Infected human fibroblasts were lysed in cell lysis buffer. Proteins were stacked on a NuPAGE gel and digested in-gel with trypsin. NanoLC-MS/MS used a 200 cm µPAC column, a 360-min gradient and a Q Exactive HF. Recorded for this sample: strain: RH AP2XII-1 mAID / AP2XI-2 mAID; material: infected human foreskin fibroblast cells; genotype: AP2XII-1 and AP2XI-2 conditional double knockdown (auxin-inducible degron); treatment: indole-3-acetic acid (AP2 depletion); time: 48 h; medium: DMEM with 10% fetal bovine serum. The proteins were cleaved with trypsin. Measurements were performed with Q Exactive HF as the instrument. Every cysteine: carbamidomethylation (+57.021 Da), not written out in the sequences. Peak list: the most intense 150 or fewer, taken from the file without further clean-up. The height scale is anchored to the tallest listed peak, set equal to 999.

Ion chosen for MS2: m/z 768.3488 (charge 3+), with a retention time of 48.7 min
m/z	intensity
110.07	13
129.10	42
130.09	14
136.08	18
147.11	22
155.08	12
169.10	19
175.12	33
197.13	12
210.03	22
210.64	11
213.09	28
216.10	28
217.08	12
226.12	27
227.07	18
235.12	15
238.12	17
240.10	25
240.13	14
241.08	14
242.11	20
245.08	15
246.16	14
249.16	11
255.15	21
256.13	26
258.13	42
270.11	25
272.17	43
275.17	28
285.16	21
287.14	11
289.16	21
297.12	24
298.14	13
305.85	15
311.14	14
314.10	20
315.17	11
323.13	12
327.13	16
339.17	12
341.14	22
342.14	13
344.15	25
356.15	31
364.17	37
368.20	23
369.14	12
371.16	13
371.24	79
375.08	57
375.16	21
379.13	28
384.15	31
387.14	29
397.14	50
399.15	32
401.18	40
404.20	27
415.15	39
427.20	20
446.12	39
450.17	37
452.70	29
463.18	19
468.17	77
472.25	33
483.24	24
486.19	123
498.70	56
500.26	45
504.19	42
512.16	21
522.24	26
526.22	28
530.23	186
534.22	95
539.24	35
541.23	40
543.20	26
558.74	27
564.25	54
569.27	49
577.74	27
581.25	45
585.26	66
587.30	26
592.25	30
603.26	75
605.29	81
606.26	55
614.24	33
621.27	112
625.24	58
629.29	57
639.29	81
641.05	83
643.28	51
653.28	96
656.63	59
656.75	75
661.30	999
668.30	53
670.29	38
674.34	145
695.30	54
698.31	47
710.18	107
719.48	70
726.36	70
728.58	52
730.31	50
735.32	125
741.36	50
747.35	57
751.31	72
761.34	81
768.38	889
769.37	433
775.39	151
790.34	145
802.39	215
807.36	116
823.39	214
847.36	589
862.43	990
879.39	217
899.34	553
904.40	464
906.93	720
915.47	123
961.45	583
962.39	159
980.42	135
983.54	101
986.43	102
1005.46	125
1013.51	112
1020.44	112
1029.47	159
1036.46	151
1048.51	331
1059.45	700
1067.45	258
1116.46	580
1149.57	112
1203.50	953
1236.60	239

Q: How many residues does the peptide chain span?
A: The peptide has 24 residues.

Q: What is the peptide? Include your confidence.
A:
* ACSGAGHSGNPASTSVSTSTDVPR [secure]

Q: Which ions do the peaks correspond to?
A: 110.07 immonium H, 175.12 y1, 216.10 internal SGA, 235.12 y4-NH3++, 238.12 internal PAS-H2O, 255.15 y2-NH3, 256.13 internal PAS, 272.17 y2, 285.16 y5-H2O++, 371.24 y3, 384.15 b9-H2O++, 450.17 b10++, 472.25 y9-H2O++, 486.19 b6-H2O, 498.70 b11++, 504.19 b6, 534.22 b12++, 577.74 b13++, 587.30 y5, 674.34 y6, 775.39 y7, 823.39 y17-NH3++, 862.43 y8, 899.34 b10, 1048.51 y10, 1067.45 b12, 1149.57 y11, 1236.60 y12

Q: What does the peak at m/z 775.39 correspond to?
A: For m/z 775.39, the assignment is y7: the last 7 residues (TSTDVPR), charge 1+.

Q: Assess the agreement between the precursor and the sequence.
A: m/z (calc) = 768.3487; error = +0.1 ppm.

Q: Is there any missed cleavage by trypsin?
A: Zero missed sites.